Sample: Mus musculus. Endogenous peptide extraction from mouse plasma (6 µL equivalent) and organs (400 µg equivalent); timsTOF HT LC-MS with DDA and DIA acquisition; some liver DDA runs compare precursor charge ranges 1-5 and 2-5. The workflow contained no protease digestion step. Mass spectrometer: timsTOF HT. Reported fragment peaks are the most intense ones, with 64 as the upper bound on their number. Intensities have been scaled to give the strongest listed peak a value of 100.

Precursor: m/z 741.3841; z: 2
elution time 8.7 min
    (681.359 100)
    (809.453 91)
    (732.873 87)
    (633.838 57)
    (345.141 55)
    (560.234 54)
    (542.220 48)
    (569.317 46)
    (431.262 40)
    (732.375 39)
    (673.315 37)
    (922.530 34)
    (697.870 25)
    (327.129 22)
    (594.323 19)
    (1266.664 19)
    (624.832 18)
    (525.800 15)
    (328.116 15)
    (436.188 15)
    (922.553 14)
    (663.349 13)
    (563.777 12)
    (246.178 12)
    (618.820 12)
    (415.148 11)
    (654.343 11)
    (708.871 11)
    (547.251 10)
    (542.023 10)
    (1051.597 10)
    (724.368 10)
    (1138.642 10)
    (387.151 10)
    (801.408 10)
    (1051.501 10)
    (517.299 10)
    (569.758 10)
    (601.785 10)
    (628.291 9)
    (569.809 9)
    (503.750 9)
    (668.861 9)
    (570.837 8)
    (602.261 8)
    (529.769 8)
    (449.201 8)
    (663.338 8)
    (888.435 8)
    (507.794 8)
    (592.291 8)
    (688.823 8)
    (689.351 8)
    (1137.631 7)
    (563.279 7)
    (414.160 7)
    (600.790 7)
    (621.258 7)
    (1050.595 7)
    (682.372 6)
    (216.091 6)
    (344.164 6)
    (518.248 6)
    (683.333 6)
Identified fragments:
m/z 246.178: y(2)
m/z 431.262: y(4)
m/z 594.323: y(5)
m/z 681.359: y(6)
m/z 809.453: y(7)
m/z 922.530: y(8)
m/z 1050.595: y(9)
m/z 525.800: y(9)²⁺
m/z 1137.631: y(10)
m/z 569.317: y(10)²⁺
m/z 1266.664: y(11)
m/z 633.838: y(11)²⁺
m/z 697.870: y(12)²⁺
m/z 345.141: b(3)
m/z 560.234: b(5)
m/z 673.315: b(6)
m/z 801.408: b(7)
m/z 888.435: b(8)
m/z 1051.501: b(9)
m/z 663.349: y(6)-H2O
m/z 624.832: y(11)-H2O²⁺
m/z 689.351: y(12)-NH3²⁺
m/z 327.129: b(3)-H2O
m/z 328.116: b(3)-NH3
m/z 414.160: b(4)-H2O
m/z 415.148: b(4)-NH3
m/z 542.220: b(5)-H2O
m/z 732.375: precursor-H2O²⁺
m/z 732.873: precursor-NH3²⁺
m/z 1138.642: y(10) iso1
Assignment: SQESQIKSYGQVK, 99%
Molecular formula: C63H104N18O23
Monoisotopic mass: 1480.7522 Da
Intensity explained: 75%
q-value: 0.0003